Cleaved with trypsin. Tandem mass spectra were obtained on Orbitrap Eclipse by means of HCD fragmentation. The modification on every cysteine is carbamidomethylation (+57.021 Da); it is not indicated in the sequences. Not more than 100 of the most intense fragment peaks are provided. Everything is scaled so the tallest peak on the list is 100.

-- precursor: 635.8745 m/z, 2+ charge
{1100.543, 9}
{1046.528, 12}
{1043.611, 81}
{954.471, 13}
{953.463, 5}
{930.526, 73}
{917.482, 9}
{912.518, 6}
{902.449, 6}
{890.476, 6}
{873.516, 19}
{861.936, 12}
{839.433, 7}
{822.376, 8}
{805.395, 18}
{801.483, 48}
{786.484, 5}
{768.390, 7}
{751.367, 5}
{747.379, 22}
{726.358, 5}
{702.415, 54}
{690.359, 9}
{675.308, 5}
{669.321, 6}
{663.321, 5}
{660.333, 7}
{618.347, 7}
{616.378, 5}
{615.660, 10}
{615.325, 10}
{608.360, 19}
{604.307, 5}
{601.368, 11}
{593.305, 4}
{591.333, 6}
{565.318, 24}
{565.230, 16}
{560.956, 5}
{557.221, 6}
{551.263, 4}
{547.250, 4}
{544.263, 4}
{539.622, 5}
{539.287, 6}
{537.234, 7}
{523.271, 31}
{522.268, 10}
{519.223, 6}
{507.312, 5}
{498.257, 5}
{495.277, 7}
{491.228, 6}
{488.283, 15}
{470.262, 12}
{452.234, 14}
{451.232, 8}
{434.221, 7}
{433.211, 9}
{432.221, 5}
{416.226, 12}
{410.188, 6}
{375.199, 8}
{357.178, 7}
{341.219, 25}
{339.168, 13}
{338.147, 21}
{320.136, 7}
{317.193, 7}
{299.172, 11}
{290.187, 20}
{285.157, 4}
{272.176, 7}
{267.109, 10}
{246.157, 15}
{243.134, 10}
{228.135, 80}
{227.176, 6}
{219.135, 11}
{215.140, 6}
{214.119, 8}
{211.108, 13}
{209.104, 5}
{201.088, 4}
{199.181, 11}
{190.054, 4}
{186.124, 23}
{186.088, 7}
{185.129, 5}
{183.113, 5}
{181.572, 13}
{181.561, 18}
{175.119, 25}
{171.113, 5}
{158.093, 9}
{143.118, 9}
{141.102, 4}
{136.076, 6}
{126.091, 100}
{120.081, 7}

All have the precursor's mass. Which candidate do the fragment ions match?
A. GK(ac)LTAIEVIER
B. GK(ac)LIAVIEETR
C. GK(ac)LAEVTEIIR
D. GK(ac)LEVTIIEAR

D. b and y ion matches: 5 for A, 5 for B, 5 for C and 12 for D.

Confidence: 0.95
Peak assignments:
126.091 imm. K(ac)-NH3
143.118 imm. K(ac)
158.093 y_1-NH3
175.119 y_1
211.108 b_2-NH3
228.135 b_2
246.157 y_2
341.219 b_3
375.199 y_3
470.262 b_4
488.283 y_4
601.368 y_5
702.415 y_6
801.483 y_7
912.518 y_8-H2O
930.526 y_8
1043.611 y_9